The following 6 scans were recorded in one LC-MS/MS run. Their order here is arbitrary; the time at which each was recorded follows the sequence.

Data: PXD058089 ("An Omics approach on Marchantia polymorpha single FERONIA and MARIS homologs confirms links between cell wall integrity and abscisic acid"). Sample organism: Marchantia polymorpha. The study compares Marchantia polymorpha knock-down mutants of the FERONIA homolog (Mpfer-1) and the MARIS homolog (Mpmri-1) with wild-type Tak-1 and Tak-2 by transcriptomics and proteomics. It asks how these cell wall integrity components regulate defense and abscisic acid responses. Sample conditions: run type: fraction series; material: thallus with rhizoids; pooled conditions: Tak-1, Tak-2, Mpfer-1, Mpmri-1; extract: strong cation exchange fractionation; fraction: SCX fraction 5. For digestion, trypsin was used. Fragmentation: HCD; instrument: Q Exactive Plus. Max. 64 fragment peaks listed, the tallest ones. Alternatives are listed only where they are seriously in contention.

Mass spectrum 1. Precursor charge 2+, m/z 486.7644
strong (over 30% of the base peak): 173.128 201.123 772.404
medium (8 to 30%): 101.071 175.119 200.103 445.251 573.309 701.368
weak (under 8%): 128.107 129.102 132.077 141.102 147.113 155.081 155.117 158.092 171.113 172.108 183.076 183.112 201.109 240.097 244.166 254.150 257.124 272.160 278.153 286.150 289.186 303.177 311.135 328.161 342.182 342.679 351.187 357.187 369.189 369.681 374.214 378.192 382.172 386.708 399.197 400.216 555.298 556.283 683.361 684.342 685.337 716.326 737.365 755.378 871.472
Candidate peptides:
1. TVAQQAAQR | 99%
Peaks accounted for: 175.119 = y1 +R; 303.177 = y2 +Q; 374.214 = y3 +A; 445.251 = y4 +A; 573.309 = y5 +Q; 701.368 = y6 +Q; 351.187 = y6^2; 772.404 = y7 +A; 386.708 = y7^2; 871.472 = y8 +V; 201.123 = b2 +TV; 272.160 = b3 +A; 400.216 = b4 +Q; 158.092 = y1-NH3; 286.150 = y2-NH3; 357.187 = y3-NH3; 556.283 = y5-NH3; 684.342 = y6-NH3; 755.378 = y7-NH3; 378.192 = y7-NH3^2; 183.112 = b2-H2O; 254.150 = b3-H2O; 173.128 = a2; 244.166 = a3; 171.113 = int. VA; 172.108 = int. AQ-CO; 200.103 = int. AQ; 257.124 = int. QQ; 328.161 = int. AQQ; 399.197 = int. AQQA; 101.071 = imm Q
tR = 9.8 min

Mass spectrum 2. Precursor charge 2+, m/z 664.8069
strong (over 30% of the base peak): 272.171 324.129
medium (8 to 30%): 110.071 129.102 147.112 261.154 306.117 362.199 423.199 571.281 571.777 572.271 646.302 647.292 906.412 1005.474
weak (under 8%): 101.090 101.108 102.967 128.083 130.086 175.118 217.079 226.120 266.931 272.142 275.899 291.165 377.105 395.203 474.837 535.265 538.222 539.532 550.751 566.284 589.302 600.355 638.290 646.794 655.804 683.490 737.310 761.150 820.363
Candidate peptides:
1. GEHVDQATETNK | 99%
Peaks accounted for: 147.112 = y1 +K; 261.154 = y2 +N; 362.199 = y3 +T; 906.412 = y8; 1005.474 = y9 +V; 571.777 = y10^2 +H; 324.129 = b3 +GEH; 423.199 = b4 +V; 538.222 = b5 +D; 737.310 = b7 +QA; 129.102 = y1-H2O; 130.086 = y1-NH3; 646.302 = y6-NH3; 306.117 = b3-H2O; 820.363 = b8-H2O; 395.203 = a4; 655.804 = p-H2O^2; 101.108 = imm K; 110.071 = imm H
tR = 7.3 min

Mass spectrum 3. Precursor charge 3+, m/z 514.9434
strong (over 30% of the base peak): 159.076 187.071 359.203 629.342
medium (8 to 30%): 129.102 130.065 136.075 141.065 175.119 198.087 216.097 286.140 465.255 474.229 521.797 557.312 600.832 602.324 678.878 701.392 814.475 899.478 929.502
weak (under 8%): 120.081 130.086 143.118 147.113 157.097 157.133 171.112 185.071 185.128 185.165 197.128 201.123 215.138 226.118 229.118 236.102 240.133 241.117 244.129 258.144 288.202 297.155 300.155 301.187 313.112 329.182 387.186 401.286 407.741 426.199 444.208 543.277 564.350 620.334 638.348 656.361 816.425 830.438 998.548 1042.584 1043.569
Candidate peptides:
1. DAVGSALDLVKDPSR | 99%
Peaks accounted for: 175.119 = y1 +R; 359.203 = y3 +PS; 474.229 = y4 +D; 602.324 = y5 +K; 701.392 = y6 +V; 814.475 = y7 +L; 407.741 = y7^2; 929.502 = y8 +D; 465.255 = y8^2; 1042.584 = y9 +L; 521.797 = y9^2; 557.312 = y10^2 +A; 600.832 = y11^2 +S; 629.342 = y12^2 +G; 678.878 = y13^2 +V; 187.071 = b2 +DA; 286.140 = b3 +V; 620.334 = y12-H2O^2; 159.076 = a2; 258.144 = a3; 129.102 = int. VG-CO; 143.118 = int. AV-CO; 157.097 = int. VG; 157.133 = int. AL-CO; 171.112 = int. AV; 185.128 = int. AL; 198.087 = int. GSA-H2O; 201.123 = int. LD-CO; 216.097 = int. GSA; 229.118 = int. LD; 244.129 = int. KD; 300.155 = int. ALD; 329.182 = int. GSAL; 387.186 = int. SALD
tR = 77.2 min

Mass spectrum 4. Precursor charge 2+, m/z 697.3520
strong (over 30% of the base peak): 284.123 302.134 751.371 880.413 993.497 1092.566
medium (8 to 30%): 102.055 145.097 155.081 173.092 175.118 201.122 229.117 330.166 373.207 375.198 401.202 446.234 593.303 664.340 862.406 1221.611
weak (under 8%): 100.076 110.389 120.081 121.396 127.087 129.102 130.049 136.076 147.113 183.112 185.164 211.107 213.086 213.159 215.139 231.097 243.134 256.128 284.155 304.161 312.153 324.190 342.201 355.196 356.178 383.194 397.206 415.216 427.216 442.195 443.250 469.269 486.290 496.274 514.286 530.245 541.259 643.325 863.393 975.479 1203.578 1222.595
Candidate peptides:
1. ATEVLESAFAAER | 99%
Peaks accounted for: 175.118 = y1 +R; 304.161 = y2 +E; 375.198 = y3 +A; 446.234 = y4 +A; 593.303 = y5 +F; 664.340 = y6 +A; 751.371 = y7 +S; 880.413 = y8 +E; 993.497 = y9 +L; 1092.566 = y10 +V; 1221.611 = y11 +E; 173.092 = b2 +AT; 302.134 = b3 +E; 401.202 = b4 +V; 514.286 = b5 +L; 643.325 = b6 +E; 862.406 = y8-H2O; 863.393 = y8-NH3; 975.479 = y9-H2O; 155.081 = b2-H2O; 284.123 = b3-H2O; 383.194 = b4-H2O; 496.274 = b5-H2O; 145.097 = a2; 373.207 = a4; 486.290 = a5; 185.164 = int. VL-CO; 201.122 = int. EV-CO; 211.107 = int. EV-H2O; 213.086 = int. TE-H2O; 213.159 = int. VL; 215.139 = int. LE-CO; 229.117 = int. EV; 231.097 = int. TE; 243.134 = int. LE; 312.153 = int. TEV-H2O; 324.190 = int. EVL-H2O; 330.166 = int. TEV; 342.201 = int. EVL; 443.250 = int. TEVL; 102.055 = imm E; 120.081 = imm F
tR = 72.0 min

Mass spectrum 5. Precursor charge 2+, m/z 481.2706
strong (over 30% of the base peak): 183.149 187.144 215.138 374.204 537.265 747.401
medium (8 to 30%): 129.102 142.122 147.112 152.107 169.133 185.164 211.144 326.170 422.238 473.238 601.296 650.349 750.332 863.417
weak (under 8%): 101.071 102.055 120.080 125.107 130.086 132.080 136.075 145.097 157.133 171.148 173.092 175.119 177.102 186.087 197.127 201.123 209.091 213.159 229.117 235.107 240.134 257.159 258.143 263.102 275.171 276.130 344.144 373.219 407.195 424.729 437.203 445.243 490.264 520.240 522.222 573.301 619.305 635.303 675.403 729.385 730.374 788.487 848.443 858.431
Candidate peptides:
1. LTPIDFQK | 99%
Peaks accounted for: 147.112 = y1 +K; 275.171 = y2 +Q; 422.238 = y3 +F; 537.265 = y4 +D; 650.349 = y5 +I; 747.401 = y6 +P; 374.204 = y6^2; 848.443 = y7 +T; 424.729 = y7^2; 215.138 = b2 +LT; 129.102 = y1-H2O; 130.086 = y1-NH3; 257.159 = y2-H2O; 258.143 = y2-NH3; 520.240 = y4-NH3; 729.385 = y6-H2O; 730.374 = y6-NH3; 197.127 = b2-H2O; 187.144 = a2; 183.149 = int. PI-CO; 201.123 = int. ID-CO; 211.144 = int. PI; 229.117 = int. ID; 235.107 = int. DF-CO; 263.102 = int. DF; 326.170 = int. PID; 473.238 = int. PIDF; 601.296 = int. PIDFQ; 101.071 = imm Q; 120.080 = imm F
Further peaks fit a co-eluting peptide: VLDLDMEK (2+), giving 213.159 = b2; 407.195 = y3; 522.222 = y4; 635.303 = y5; 750.332 = y6; 863.417 = y7
tR = 57.6 min

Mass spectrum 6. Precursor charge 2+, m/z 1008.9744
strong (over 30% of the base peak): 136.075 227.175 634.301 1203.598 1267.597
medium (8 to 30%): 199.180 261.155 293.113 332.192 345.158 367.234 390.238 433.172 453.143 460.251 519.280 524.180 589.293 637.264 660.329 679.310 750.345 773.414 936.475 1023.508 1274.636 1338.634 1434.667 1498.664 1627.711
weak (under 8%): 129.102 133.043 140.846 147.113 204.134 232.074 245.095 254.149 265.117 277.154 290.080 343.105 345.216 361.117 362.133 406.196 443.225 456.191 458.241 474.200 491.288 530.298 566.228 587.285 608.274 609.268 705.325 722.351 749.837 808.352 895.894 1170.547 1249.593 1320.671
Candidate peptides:
1. LLYEC(cam)APM(ox)SYLAEQAGGK | 99%
Peaks accounted for: 147.113 = y1 +K; 204.134 = y2 +G; 261.155 = y3 +G; 332.192 = y4 +A; 460.251 = y5 +Q; 589.293 = y6 +E; 660.329 = y7 +A; 773.414 = y8 +L; 936.475 = y9 +Y; 1023.508 = y10 +S; 1170.547 = y11 +M(ox); 1267.597 = y12 +P; 634.301 = y12^2; 1338.634 = y13 +A; 1498.664 = y14 +C(cam); 749.837 = y14^2; 1627.711 = y15 +E; 895.894 = y16^2 +Y; 227.175 = b2 +LL; 390.238 = b3 +Y; 519.280 = b4 +E; 679.310 = b5 +C(cam); 750.345 = b6 +A; 129.102 = y1-H2O; 443.225 = y5-NH3; 1203.598 = y12-CH4SO; 1249.593 = y12-H2O; 1274.636 = y13-CH4SO; 1434.667 = y14-CH4SO; 199.180 = a2; 491.288 = a4; 722.351 = a6; 232.074 = int. C(cam)A; 245.095 = int. PM(ox); 265.117 = int. YE-CO; 277.154 = int. LY; 290.080 = int. EC(cam); 293.113 = int. YE; 343.105 = int. EC(cam)A-H2O; 361.117 = int. EC(cam)A; 406.196 = int. LYE; 453.143 = int. YEC(cam); 524.180 = int. YEC(cam)A; 566.228 = int. LYEC(cam); 608.274 = int. PM(ox)SYL; 133.043 = imm C(cam); 136.075 = imm Y
tR = 77.1 min